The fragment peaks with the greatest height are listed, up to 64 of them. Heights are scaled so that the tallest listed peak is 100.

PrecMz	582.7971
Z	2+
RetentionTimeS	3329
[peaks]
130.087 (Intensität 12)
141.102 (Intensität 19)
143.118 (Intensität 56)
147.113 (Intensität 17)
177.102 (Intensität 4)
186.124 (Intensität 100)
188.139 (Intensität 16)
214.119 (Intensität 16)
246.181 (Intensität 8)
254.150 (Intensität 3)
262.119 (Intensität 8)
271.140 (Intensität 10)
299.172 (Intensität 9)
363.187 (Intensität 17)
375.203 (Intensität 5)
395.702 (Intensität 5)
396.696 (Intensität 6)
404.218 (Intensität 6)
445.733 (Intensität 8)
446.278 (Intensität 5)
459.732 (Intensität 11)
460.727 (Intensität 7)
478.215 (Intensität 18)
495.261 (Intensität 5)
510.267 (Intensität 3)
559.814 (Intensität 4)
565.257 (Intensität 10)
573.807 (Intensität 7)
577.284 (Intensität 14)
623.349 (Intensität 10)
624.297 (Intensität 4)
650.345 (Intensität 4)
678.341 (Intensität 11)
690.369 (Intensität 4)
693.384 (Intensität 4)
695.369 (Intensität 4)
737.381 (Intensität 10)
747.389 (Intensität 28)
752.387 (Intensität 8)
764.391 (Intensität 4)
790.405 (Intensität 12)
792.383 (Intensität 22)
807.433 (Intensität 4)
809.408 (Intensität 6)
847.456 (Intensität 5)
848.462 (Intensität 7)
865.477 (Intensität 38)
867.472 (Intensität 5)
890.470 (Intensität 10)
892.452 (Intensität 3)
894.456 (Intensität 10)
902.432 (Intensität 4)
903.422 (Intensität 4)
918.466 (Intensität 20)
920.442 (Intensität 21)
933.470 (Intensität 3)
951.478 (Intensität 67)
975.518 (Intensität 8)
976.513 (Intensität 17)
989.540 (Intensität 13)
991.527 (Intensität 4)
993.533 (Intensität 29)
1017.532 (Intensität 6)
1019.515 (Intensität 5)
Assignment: (+57.02)-GVGFGLVDSEK
Confidence: tentative, 60%
Ions assigned:
147.113 → y1
363.187 → y3
478.215 → y4
577.284 → y5
690.369 → y6
747.389 → y7
894.456 → y8
951.478 → y9
214.119 → b2
271.140 → b3
130.087 → y1-NH3
933.470 → y9-H2O
186.124 → a2
262.119 → int GFG
375.203 → int GFGL

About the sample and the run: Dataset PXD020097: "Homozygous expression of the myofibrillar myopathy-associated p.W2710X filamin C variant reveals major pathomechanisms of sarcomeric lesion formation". Organism: Mus musculus. Conditions of this sample: material: soleus muscle fiber sarcoplasm, laser-microdissected; extract: tryptic digest. Protein digestion was performed with trypsin. Note that the instrument was Q Exactive.